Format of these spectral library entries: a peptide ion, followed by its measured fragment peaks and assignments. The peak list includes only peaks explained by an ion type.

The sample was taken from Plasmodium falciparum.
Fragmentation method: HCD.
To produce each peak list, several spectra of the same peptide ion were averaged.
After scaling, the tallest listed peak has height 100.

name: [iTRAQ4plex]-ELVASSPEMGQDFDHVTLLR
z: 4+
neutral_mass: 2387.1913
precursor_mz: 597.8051
m/z 101.07 i 9 annotation Q immonium; m/z 102.06 i 8 annotation E immonium; m/z 104.05 i 17 annotation M immonium; m/z 110.07 i 37 annotation H immonium;
m/z 145.11 i 15 annotation tag ion; m/z 158.09 i 7 annotation y1-NH3; m/z 167.08 i 8 annotation int(SP-H2O); m/z 175.12 i 47 annotation y1;
m/z 185.09 i 13 annotation int(SP); m/z 186.09 i 16 annotation int(GQ); m/z 199.11 i 55 annotation int(PE-CO); m/z 215.14 i 7 annotation int(TL);
m/z 227.10 i 65 annotation int(PE); m/z 244.09 i 7 annotation int(QD); m/z 246.16 i 11 annotation a1; m/z 271.18 i 8 annotation y2-NH3;
m/z 274.15 i 47 annotation b1; m/z 288.20 i 15 annotation y2; m/z 301.12 i 16 annotation int(GQD); m/z 317.13 i 9 annotation int(MGQ);
m/z 358.15 i 7 annotation int(PEM); m/z 359.24 i 9 annotation a2; m/z 369.74 i 19 annotation y6^2; m/z 387.24 i 85 annotation b2;
m/z 401.29 i 15 annotation y3; m/z 432.16 i 7 annotation int(MGQD); m/z 458.31 i 26 annotation a3; m/z 486.31 i 100 annotation b3;
m/z 500.79 i 11 annotation y8^2; m/z 502.34 i 64 annotation y4; m/z 553.28 i 8 annotation y14^3; m/z 557.35 i 63 annotation b4;
m/z 558.30 i 12 annotation y9^2; m/z 601.41 i 39 annotation y5; m/z 613.82 i 13 annotation y10-NH3^2; m/z 626.37 i 49 annotation b5-H2O;
m/z 644.38 i 14 annotation b5; m/z 650.84 i 33 annotation y11^2; m/z 713.40 i 22 annotation b6-H2O; m/z 716.36 i 26 annotation y12^2;
m/z 731.41 i 8 annotation b6; m/z 738.47 i 42 annotation y6; m/z 771.88 i 10 annotation y13-H2O^2; m/z 829.41 i 7 annotation y14^2;
m/z 853.50 i 20 annotation y7; m/z 1000.57 i 14 annotation y8; m/z 1115.59 i 17 annotation y9; m/z 1300.68 i 8 annotation y11
How sure: confident, 99%

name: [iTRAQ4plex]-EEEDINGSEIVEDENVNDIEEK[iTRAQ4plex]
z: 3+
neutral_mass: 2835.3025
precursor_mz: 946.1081
m/z 145.11 i 23 annotation tag ion; m/z 172.07 i 8 annotation int(NG); m/z 185.16 i 7 annotation int(IV-CO); m/z 186.12 i 7 annotation int(NV-CO);
m/z 199.07 i 14 annotation int(SE-H2O); m/z 201.12 i 9 annotation int(DI-CO); m/z 213.16 i 5 annotation int(IV); m/z 214.12 i 7 annotation int(NV);
m/z 215.14 i 4 annotation int(EI-CO); m/z 217.08 i 9 annotation int(SE); m/z 226.08 i 8 annotation int(EN-H2O); m/z 227.06 i 10 annotation int(ED-H2O);
m/z 228.13 i 6 annotation int(IN); m/z 229.11 i 9 annotation int(DI); m/z 230.07 i 10 annotation int(ND); m/z 243.13 i 4 annotation int(EI);
m/z 244.09 i 9 annotation int(EN); m/z 245.07 i 14 annotation int(ED); m/z 246.15 i 4 annotation a1; m/z 274.15 i 10 annotation b1;
m/z 291.21 i 82 annotation y1; m/z 343.16 i 7 annotation int(DIN); m/z 344.14 i 7 annotation int(VED); m/z 359.11 i 7 annotation int(DEN);
m/z 402.24 i 17 annotation y2-H2O; m/z 403.19 i 11 annotation b2; m/z 420.25 i 40 annotation y2; m/z 531.28 i 17 annotation y3-H2O;
m/z 532.23 i 19 annotation b3; m/z 549.29 i 35 annotation y3; m/z 629.25 i 7 annotation b4-H2O; m/z 647.26 i 100 annotation b4;
m/z 662.38 i 29 annotation y4; m/z 777.41 i 13 annotation y5; m/z 874.38 i 20 annotation b6; m/z 891.45 i 29 annotation y6;
m/z 931.40 i 16 annotation b7; m/z 990.53 i 7 annotation y7; m/z 1000.42 i 14 annotation b8-H2O; m/z 1018.43 i 9 annotation b8;
m/z 1104.56 i 7 annotation y8; m/z 1129.47 i 14 annotation b9-H2O; m/z 1147.48 i 33 annotation b9; m/z 1260.56 i 7 annotation b10
How sure: confident, 99%

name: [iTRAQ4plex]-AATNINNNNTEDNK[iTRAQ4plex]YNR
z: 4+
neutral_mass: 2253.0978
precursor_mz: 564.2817
m/z 136.08 i 17 annotation Y immonium; m/z 145.11 i 13 annotation tag ion; m/z 158.09 i 4 annotation y1-NH3; m/z 175.12 i 40 annotation y1;
m/z 201.10 i 3 annotation int(NN-CO); m/z 216.15 i 7 annotation b1; m/z 228.13 i 3 annotation int(NI); m/z 229.09 i 13 annotation int(NN);
m/z 272.14 i 5 annotation y2-NH3; m/z 287.18 i 13 annotation b2; m/z 289.16 i 5 annotation y2; m/z 370.22 i 22 annotation b3-H2O;
m/z 387.25 i 7 annotation int(NK[iTRAQ4plex]); m/z 388.23 i 20 annotation b3; m/z 411.22 i 4 annotation y5-NH3^2; m/z 419.74 i 37 annotation y5^2;
m/z 452.22 i 7 annotation y3; m/z 474.28 i 7 annotation a4; m/z 477.25 i 16 annotation y6^2; m/z 484.26 i 18 annotation b4-H2O;
m/z 502.28 i 100 annotation b4; m/z 541.77 i 13 annotation y7^2; m/z 592.29 i 20 annotation y8^2; m/z 615.36 i 18 annotation b5;
m/z 640.81 i 8 annotation y9-NH3^2; m/z 649.32 i 12 annotation y9^2; m/z 729.40 i 6 annotation b6; m/z 838.47 i 7 annotation y5;
m/z 953.49 i 6 annotation y6
How sure: confident, 99%

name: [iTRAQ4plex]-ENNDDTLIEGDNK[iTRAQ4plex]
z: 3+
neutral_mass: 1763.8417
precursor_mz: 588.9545
m/z 102.05 i 14 annotation E immonium; m/z 145.11 i 6 annotation tag ion; m/z 215.14 i 8 annotation int(TL); m/z 227.17 i 4 annotation int(LI);
m/z 243.13 i 9 annotation int(IE); m/z 274.15 i 4 annotation b1; m/z 291.21 i 13 annotation y1; m/z 405.25 i 57 annotation y2;
m/z 520.28 i 13 annotation y3; m/z 577.30 i 89 annotation y4; m/z 617.26 i 14 annotation b4; m/z 688.33 i 24 annotation y5-H2O;
m/z 689.33 i 9 annotation y11^2; m/z 706.34 i 98 annotation y5; m/z 732.29 i 31 annotation b5; m/z 815.32 i 59 annotation b6-H2O;
m/z 819.42 i 40 annotation y6; m/z 833.33 i 100 annotation b6; m/z 918.42 i 6 annotation a7; m/z 928.41 i 26 annotation b7-H2O;
m/z 946.41 i 88 annotation b7; m/z 1059.50 i 12 annotation b8
How sure: confident, 99%

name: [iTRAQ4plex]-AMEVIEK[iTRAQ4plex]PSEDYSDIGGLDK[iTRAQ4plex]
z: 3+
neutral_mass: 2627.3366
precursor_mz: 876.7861
m/z 136.08 i 16 annotation Y immonium; m/z 145.11 i 34 annotation tag ion; m/z 188.15 i 12 annotation a1; m/z 216.15 i 18 annotation b1;
m/z 228.13 i 4 annotation int(IGG); m/z 291.22 i 100 annotation y1; m/z 347.19 i 11 annotation b2; m/z 402.25 i 19 annotation int(EK[iTRAQ4plex]);
m/z 406.24 i 18 annotation y2; m/z 429.16 i 5 annotation int(PSED); m/z 448.24 i 9 annotation a3; m/z 476.23 i 62 annotation b3;
m/z 515.33 i 6 annotation int(IEK[iTRAQ4plex]); m/z 519.33 i 6 annotation y3; m/z 545.32 i 28 annotation b7^2; m/z 547.30 i 7 annotation a4;
m/z 575.30 i 48 annotation b4; m/z 576.35 i 14 annotation y4; m/z 614.40 i 5 annotation int(VIEK[iTRAQ4plex]); m/z 633.37 i 46 annotation y5;
m/z 688.38 i 14 annotation b5; m/z 701.88 i 4 annotation b10^2; m/z 702.38 i 4 annotation b10^2 13C; m/z 746.46 i 33 annotation y6;
m/z 759.39 i 19 annotation b11^2; m/z 817.43 i 11 annotation b6; m/z 840.92 i 5 annotation b12^2; m/z 861.48 i 7 annotation y7;
m/z 870.78 i 7 annotation precursor-H2O^3; m/z 906.47 i 9 annotation y14^2; m/z 941.95 i 14 annotation b14^2; m/z 948.52 i 10 annotation y8;
m/z 970.99 i 5 annotation y15^2; m/z 1027.53 i 7 annotation y16^2; m/z 1077.07 i 7 annotation y17^2; m/z 1089.62 i 8 annotation b7;
m/z 1111.58 i 10 annotation y9; m/z 1226.60 i 4 annotation y10; m/z 1539.73 i 10 annotation y13
How sure: confident, 99%

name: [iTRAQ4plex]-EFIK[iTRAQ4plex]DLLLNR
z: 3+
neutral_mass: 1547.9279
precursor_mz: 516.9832
m/z 145.11 i 18 annotation tag ion; m/z 175.12 i 5 annotation y1; m/z 246.16 i 4 annotation a1; m/z 274.15 i 6 annotation b1;
m/z 402.25 i 13 annotation y3; m/z 403.75 i 12 annotation b4^2; m/z 421.22 i 7 annotation b2; m/z 461.27 i 100 annotation b5^2;
m/z 501.32 i 4 annotation int(IK[iTRAQ4plex]D); m/z 506.31 i 4 annotation a3; m/z 508.32 i 15 annotation y7^2; m/z 510.98 i 11 annotation precursor-H2O^3;
m/z 511.31 i 15 annotation precursor-NH3^3; m/z 515.33 i 21 annotation y4; m/z 564.87 i 13 annotation y8^2; m/z 574.35 i 22 annotation b7^2;
m/z 628.41 i 52 annotation y5; m/z 630.90 i 8 annotation b8^2; m/z 638.40 i 41 annotation y9^2; m/z 648.39 i 8 annotation int(FIK[iTRAQ4plex]D);
m/z 743.44 i 13 annotation y6
How sure: confident, 99%